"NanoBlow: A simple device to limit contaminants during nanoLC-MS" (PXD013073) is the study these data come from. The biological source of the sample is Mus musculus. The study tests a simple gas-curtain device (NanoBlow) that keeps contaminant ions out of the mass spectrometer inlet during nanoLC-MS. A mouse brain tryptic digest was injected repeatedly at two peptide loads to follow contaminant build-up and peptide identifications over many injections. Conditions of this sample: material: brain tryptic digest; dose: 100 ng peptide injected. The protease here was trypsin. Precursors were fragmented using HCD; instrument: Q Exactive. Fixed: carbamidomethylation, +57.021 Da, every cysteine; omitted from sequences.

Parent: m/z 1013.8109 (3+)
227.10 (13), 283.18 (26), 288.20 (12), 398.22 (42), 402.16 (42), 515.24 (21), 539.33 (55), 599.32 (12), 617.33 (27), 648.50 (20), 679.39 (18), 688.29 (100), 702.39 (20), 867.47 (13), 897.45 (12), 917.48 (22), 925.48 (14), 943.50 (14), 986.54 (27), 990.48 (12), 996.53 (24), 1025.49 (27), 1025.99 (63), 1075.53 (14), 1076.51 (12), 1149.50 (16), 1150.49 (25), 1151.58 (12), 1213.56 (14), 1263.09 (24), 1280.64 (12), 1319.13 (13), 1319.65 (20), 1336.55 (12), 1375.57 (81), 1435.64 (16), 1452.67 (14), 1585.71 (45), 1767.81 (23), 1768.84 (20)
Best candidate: unidentified
Neutral mass: 3038.411 Da